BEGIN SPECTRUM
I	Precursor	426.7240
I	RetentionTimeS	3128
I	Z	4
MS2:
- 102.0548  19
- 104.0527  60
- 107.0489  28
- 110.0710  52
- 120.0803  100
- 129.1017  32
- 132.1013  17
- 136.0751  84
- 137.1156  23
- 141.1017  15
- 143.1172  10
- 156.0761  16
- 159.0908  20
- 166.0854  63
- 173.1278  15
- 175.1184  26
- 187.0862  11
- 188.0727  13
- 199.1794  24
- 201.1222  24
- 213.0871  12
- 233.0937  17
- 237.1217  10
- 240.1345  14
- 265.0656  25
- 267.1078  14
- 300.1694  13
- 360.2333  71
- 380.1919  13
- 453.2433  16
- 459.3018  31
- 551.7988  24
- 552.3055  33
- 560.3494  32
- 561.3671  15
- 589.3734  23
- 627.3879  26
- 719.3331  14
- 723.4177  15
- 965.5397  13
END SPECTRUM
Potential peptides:
1. MEDLIHEIYTVGKR	99%
PTMs: none
Calculated mass: 1702.8712 Da
Share of listed intensity explained: 45%
Species: Homo sapiens
Precursor neutral mass: 1702.867 Da
Stretches of unproven order: M1-I5, E7-I8, G12-K13
Matched peaks:
- Imm-E, 102.05
- Imm-M, 104.05
- Imm-H, 110.07
- Imm-Y, 136.08
- y1, 175.12
- a2, 233.09
- y3, 360.23
- internal IHE, 380.19
- y4, 459.30
- y9²⁺, 551.80
- y9²⁺ iso1, 552.31
- y5, 560.35
- y6, 723.42
- y8, 965.54

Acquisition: Sampled organism(s): Homo sapiens. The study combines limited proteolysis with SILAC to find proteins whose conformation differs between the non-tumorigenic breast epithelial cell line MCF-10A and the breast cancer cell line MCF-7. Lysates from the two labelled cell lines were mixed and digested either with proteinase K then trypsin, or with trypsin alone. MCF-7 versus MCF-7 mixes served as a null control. Recorded for this sample: material: cell lysate; method: SILAC, Q Exactive; silac pair: MCF-10A vs MCF-7. Fragmentation technique: HCD.